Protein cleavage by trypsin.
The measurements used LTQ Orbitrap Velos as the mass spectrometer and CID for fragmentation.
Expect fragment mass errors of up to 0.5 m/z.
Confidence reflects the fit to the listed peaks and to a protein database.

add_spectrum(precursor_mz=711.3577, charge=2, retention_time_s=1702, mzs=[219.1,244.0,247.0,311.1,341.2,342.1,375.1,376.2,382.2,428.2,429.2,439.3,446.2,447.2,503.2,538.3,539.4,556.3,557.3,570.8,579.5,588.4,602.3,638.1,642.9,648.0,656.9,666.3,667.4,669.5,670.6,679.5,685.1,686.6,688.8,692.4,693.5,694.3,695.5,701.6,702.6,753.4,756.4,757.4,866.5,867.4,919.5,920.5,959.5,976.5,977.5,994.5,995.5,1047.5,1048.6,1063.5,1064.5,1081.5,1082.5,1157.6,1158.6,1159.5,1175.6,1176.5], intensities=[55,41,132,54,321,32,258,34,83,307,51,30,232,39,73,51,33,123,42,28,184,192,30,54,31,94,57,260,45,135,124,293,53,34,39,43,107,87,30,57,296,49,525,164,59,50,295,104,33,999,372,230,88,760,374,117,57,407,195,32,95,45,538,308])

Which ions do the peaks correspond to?
244.0,y2
341.2,y3
428.2,y4
556.3,y5
669.5,y6
756.4,y7
919.5,y8
976.5,y9
1047.5,y10
1175.6,y11
588.4,y11(2+)
247.0,b2
375.1,b3
446.2,b4
503.2,b5
666.3,b6
753.4,b7
866.5,b8
994.5,b9
1081.5,b10
538.3,y5-H2O
959.5,y9-NH3
1157.6,y11-H2O
1158.6,y11-NH3
579.5,y11-H2O(2+)
1063.5,b10-H2O
219.1,a2
702.6,p-H2O(2+)
376.2,b3+i
447.2,b4+i
557.3,y5+i
667.4,b6+i
757.4,y7+i
920.5,y8+i
977.5,y9+i
995.5,b9+i
1048.6,y10+i
1082.5,b10+i
1159.5,y11-NH3+i
1176.5,y11+i

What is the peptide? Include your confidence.
M[Oxidation]VQAGYSLQSPPK (firm, 99%)

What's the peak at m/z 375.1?
The peak at m/z 375.1 is b3: the first 3 residues (MVQ), charge 1+.